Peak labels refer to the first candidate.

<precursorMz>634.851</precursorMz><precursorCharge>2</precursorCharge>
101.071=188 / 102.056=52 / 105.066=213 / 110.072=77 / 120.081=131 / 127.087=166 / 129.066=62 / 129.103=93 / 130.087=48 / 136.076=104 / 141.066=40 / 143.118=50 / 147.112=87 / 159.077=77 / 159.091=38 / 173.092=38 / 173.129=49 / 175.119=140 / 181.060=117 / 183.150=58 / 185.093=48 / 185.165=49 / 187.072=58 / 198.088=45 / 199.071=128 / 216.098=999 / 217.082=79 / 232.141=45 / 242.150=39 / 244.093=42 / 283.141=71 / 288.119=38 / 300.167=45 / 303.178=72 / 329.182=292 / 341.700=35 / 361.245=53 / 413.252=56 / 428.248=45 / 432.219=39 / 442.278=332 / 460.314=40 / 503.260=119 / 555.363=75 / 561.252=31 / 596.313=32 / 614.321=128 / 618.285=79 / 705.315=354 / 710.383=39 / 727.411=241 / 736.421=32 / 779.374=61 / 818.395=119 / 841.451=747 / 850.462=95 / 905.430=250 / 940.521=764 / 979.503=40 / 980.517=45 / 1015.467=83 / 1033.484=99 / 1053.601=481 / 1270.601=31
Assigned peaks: 101.071 is imm Q, 175.119 is y1, 198.088 is b2-H2O, 199.071 is b2-NH3, 216.098 is b2, 232.141 is y2, 242.150 is int QI, 329.182 is b3, 428.248 is b4, 442.278 is y4, 555.363 is y5, 710.383 is y6-NH3, 727.411 is y6, 841.451 is y7, 940.521 is y8, 1053.601 is y9
Leading candidate: SQIVND(+57.02)LPLGR
Posterior probability: 90%
Chemical formula: C54H93N17O18
Monoisotopic mass: 1267.6884 Da
Explained intensity: 55%
Cleavages seen: 8 of 10
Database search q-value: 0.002
Species: Pseudomonas aeruginosa
Measured neutral mass: 1267.687 Da
Order not fixed by the main ion series: S1-Q2, P8-L9

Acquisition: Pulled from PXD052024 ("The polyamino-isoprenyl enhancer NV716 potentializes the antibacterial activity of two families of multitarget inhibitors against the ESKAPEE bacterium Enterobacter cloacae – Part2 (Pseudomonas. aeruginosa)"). Species sampled: Pseudomonas aeruginosa BWHPSA046. Sample conditions: strain: PAO1; material: total cell lysate; extract: streptavidin enrichment of desthiobiotin-clicked proteins. The digesting enzyme was trypsin. The instrument used was Q Exactive Plus. Fragment m/z values are singly charged equivalents where a charge could be assigned, and as recorded otherwise.